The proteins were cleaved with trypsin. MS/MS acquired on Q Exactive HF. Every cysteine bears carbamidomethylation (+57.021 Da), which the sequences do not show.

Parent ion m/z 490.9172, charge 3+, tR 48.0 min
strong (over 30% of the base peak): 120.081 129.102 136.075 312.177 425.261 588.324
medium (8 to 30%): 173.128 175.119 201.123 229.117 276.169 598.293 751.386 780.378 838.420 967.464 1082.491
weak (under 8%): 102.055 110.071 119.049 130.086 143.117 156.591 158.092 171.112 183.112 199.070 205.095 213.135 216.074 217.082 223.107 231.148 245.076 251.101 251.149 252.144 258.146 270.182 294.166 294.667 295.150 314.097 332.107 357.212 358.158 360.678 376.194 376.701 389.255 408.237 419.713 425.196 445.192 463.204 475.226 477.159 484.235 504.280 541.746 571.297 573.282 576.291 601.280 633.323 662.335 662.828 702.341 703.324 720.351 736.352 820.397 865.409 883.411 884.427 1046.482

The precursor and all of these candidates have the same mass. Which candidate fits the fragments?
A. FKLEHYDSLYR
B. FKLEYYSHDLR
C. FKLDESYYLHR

C fits best. Matched b and y fragment ions: 7 for A, 7 for B and 25 for C.

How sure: 0.99
Peaks accounted for:
- 102.055: immonium E
- 110.071: immonium H
- 120.081: immonium F
- 136.075: immonium Y
- 156.591: y2 2+
- 158.092: y1-NH3
- 175.119: y1
- 199.070: internal ES-H2O
- 201.123: internal LD-CO
- 213.135: y3 2+
- 217.082: internal ES
- 223.107: internal SY-CO
- 229.117: internal LD
- 245.076: internal DE
- 251.101: internal SY
- 251.149: internal LH
- 276.169: b2
- 294.166: y2-H2O
- 294.667: y4 2+
- 295.150: y2-NH3
- 312.177: y2
- 314.097: internal DES-H2O
- 332.107: internal DES
- 357.212: internal KLD
- 358.158: internal LDE
- 360.678: b6 2+
- 376.194: y5 2+
- 389.255: b3
- 408.237: y3-NH3
- 419.713: y6 2+
- 425.261: y3
- 445.192: internal LDES
- 475.226: y7-H2O 2+
- 484.235: y7 2+
- 504.280: b4
- 541.746: y8 2+
- 571.297: y4-NH3
- 588.324: y4
- 598.293: y9 2+
- 633.323: b5
- 662.335: y10 2+
- 702.341: b6-H2O
- 703.324: b6-NH3
- 720.351: b6
- 751.386: y5
- 820.397: y6-H2O
- 838.420: y6
- 865.409: b7-H2O
- 883.411: b7
- 967.464: y7
- 1046.482: b8
- 1082.491: y8